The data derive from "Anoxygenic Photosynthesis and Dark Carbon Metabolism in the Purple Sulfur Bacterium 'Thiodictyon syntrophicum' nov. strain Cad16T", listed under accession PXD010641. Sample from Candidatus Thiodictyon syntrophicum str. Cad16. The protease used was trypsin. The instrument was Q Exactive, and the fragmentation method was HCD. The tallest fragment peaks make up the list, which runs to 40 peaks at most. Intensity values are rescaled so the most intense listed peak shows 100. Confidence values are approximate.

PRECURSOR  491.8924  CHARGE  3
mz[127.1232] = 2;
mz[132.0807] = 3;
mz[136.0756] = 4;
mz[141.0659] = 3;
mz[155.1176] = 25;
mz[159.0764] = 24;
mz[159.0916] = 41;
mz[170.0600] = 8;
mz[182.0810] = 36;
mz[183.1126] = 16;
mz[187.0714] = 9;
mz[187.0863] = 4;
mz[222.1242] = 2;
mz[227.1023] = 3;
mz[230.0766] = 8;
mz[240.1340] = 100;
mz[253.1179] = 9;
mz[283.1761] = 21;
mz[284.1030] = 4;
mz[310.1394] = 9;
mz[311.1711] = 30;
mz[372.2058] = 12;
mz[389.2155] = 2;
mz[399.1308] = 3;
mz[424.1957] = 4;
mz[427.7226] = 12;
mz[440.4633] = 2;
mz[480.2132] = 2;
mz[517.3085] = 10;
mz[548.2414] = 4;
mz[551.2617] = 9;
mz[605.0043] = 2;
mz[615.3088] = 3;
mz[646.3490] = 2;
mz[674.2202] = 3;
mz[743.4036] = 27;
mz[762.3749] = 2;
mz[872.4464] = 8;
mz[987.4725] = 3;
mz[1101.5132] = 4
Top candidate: DAWNDEPEVRDK
Confidence: very strong, 99%
Modifications: none | Formula: C62H92N18O24 | Monoisotopic mass: 1472.6532 Da | Mass error: +1.5 ppm | Matched intensity: 34% | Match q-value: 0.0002 | Protein's organism: Candidatus Thiodictyon | Measured neutral mass: 1472.655 Da | Order taken from the database: D1-A2, V9-K12
Assignments:
159.0916 immonium W
743.4036 y6
159.0764 a2
427.7226 y7-H2O^2
372.2058 y6^2
517.3085 y4
551.2617 y9^2
187.0714 b2
872.4464 y7
1101.5132 y9
987.4725 y8
646.3490 y5